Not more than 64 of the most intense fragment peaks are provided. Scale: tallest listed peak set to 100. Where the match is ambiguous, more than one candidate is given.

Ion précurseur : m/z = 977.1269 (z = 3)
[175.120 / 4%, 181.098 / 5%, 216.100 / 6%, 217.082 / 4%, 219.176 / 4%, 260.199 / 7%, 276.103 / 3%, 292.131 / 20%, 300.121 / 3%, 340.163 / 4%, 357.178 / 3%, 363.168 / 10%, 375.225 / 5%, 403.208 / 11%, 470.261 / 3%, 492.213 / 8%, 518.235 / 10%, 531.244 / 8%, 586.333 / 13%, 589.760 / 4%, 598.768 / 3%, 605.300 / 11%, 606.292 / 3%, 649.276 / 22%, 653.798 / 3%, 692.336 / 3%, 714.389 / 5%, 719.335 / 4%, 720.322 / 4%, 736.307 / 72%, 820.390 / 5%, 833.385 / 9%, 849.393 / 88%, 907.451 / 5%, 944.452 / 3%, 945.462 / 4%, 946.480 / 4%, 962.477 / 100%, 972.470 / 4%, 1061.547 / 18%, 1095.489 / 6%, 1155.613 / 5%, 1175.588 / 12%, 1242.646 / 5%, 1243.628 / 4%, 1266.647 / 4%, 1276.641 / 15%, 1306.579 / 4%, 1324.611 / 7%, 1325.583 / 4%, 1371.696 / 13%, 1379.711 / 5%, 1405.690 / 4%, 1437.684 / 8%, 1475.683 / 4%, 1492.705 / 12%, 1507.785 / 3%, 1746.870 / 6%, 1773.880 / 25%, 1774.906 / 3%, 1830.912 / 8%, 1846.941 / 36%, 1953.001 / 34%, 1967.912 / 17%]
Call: YQAELSQM(+15.99)QTQISETNVILSMDNNR
Probability: 99%
Not ruled out: none close
Molecular formula: C120H197N35O46S2; Precursor neutral mass: 2928.359 Da; Specificity: one end was not made by the enzyme; Order not fixed by the main ion series: Y1-Q2, M8-Q9, T10-I12
Fragment matches:
* 175.120 = y1
* 216.100 = int(SQ)
* 217.082 = int(SE)
* 276.103 = int(QM(+15.99))
* 292.131 = b2
* 363.168 = b3
* 403.208 = y3
* 492.213 = b4
* 518.235 = y4
* 605.300 = b5
* 649.276 = y5
* 692.336 = b6
* 736.307 = y6
* 820.390 = b7
* 849.393 = y7
* 945.462 = y8-NH3
* 962.477 = y8
* 1061.547 = y9
* 1095.489 = b9
* 1175.588 = y10
* 1276.641 = y11
* 1306.579 = b11-H2O
* 1405.690 = y12
* 1437.684 = b12
* 1475.683 = y13-NH3
* 1492.705 = y13
* 1967.912 = b17

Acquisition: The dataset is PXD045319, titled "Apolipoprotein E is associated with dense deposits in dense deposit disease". The origin of the sample is Homo sapiens. Sample conditions: material: laser-microdissected glomeruli (FFPE kidney biopsy); clinical group: C3 glomerulonephritis. The peptides come from proteins digested with trypsin.